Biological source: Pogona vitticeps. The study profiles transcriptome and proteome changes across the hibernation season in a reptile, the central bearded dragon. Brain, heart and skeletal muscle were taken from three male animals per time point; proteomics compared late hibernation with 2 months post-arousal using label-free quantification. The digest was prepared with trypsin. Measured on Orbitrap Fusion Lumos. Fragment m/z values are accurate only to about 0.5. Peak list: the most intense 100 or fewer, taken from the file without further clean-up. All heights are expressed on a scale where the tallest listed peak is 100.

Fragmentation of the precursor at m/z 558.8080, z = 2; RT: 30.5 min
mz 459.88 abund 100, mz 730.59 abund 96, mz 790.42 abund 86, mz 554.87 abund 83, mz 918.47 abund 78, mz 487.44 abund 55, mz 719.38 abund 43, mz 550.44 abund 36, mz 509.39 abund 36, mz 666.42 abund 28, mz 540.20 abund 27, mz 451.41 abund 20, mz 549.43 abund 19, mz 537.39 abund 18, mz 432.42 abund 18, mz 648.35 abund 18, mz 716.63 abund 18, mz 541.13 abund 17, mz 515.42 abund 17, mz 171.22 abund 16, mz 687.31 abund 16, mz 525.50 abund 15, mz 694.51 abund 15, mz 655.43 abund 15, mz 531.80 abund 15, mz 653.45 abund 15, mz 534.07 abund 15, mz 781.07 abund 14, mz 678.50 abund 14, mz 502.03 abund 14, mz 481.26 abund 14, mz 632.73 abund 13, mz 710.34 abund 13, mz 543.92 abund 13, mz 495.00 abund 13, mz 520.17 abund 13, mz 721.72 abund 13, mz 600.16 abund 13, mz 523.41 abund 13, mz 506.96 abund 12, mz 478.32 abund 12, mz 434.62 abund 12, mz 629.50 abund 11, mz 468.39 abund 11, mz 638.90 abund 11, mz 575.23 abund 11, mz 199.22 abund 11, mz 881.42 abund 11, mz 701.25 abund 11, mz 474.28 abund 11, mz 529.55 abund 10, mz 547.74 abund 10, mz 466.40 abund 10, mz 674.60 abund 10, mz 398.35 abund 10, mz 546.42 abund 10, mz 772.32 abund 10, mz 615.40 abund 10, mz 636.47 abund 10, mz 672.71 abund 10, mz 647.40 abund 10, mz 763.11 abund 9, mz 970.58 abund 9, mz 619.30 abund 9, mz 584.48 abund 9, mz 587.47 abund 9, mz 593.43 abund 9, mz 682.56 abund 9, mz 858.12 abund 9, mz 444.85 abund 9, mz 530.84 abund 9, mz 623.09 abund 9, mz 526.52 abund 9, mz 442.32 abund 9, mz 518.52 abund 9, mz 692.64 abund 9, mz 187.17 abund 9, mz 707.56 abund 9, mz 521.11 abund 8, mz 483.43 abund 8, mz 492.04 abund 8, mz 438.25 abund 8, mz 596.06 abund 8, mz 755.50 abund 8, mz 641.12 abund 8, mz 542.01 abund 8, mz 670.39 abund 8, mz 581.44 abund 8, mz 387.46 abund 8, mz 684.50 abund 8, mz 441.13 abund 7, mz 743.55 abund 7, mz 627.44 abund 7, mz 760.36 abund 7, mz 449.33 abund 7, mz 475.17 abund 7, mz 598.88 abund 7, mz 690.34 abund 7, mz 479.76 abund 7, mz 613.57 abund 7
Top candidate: VVKAASEGPMK (very high, 99%)
Mods: none | Chemical formula: C48H85N13O15S | Monoisotopic mass: 1115.6009 Da | Error: +0.5 ppm | Matched intensity: 25% | Cleavages seen: 6 of 10 | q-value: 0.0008 | From protein: Glyceraldehyde-3-phosphate dehydrogenase (GAPDH, A0A6J0UNX2) | Organism: Pogona vitticeps | Neutral mass: 1115.601 Da | Order taken from the database: S6-M10
Annotated peaks:
648.35 y(6)
719.38 y(7)
790.42 y(8)
918.47 y(9)
459.88 y(9)(2+)
509.39 y(10)(2+)
199.22 b(2)
398.35 b(4)
970.58 b(10)
171.22 a(2)